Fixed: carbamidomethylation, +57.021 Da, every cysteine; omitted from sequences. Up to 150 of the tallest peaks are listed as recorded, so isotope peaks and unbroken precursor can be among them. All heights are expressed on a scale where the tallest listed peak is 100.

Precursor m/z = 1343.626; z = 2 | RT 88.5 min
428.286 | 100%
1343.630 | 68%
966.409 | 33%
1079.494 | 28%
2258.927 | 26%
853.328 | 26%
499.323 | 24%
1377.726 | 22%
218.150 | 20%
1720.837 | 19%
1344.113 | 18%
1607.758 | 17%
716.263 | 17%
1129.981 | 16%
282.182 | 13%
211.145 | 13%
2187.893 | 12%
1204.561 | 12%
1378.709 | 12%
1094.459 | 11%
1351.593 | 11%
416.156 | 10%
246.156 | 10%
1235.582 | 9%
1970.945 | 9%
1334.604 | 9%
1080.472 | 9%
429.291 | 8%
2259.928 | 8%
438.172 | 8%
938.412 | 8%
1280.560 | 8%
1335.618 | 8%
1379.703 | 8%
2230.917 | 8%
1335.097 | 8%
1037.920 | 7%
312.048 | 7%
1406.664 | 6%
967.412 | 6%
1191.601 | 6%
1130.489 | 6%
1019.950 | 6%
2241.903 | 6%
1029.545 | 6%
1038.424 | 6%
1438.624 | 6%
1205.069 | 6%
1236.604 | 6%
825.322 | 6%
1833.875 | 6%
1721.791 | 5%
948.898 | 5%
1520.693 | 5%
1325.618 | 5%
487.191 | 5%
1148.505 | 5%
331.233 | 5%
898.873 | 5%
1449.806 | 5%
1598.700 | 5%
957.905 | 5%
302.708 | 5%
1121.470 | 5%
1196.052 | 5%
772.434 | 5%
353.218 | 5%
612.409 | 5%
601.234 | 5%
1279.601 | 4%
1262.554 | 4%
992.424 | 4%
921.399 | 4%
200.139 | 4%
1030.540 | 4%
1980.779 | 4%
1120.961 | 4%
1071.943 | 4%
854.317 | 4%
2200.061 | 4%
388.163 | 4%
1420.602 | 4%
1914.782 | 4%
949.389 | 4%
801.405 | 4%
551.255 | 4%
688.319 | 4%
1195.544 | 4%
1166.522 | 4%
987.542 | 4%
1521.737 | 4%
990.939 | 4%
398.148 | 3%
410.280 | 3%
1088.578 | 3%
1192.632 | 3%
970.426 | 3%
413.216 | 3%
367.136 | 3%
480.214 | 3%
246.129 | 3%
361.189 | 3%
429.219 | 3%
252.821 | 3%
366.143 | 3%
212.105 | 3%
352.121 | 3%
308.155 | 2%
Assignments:
218.15 → y2 +AK
331.23 → y3 +L
428.29 → y4 +P
499.32 → y5 +A
612.41 → y6 +L
772.43 → y7 +C
987.54 → y9 +TN
1088.58 → y10 +T
1406.66 → y13 +ASC
1520.69 → y14 +N
1607.76 → y15 +S
1720.84 → y16 +I
1970.95 → y18 +HI
2200.06 → y20 +ND
1204.56 → y22++ +HA
416.16 → b3 +YDH
487.19 → b4 +A
601.23 → b5 +N
716.26 → b6 +D
853.33 → b7 +H
966.41 → b8 +I
1079.49 → b9 +I
1166.52 → b10 +S
1280.56 → b11 +N
1351.59 → b12 +A
1438.62 → b13 +S
1914.78 → b17
957.91 → b17++
1037.92 → b18++ +C
2187.89 → b19 +L
1094.46 → b19++
2258.93 → b20 +A
1129.98 → b20++
200.14 → y2-H2O
398.15 → b3-H2O
1148.51 → b10-H2O
1262.55 → b11-H2O
1420.60 → b13-H2O
948.90 → b17-H2O++
2241.90 → b20-NH3
1120.96 → b20-H2O++
388.16 → a3
825.32 → a7
938.41 → a8
1334.60 → p-H2O++
211.15 → int(PL)
282.18 → int(LAP)
353.22 → int(APLA)
367.14 → int(NDH)
438.17 → int(DHAN)
429.29 → y4 iso1
967.41 → b8 iso1
1038.42 → b18++ iso1
1121.47 → b20-H2O++ iso1
1130.49 → b20++ iso1
1205.07 → y22++ iso1
1335.10 → p-H2O++ iso1
2259.93 → b20 iso1
Call: YDHANDHIISNASCTTNCLAPLAK
Posterior probability: 0.99
Modifications: only the fixed ones
Elemental formula: C112H176N34O39S2
Share of listed intensity explained: 65%
Cleavages seen: 20 of 23
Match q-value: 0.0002
Observed mass: 2685.237 Da

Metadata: Organisms in this study: Caenorhabditis elegans and Homo sapiens. Protein digestion was performed with trypsin. Precursors were fragmented using HCD; instrument: Q Exactive HF.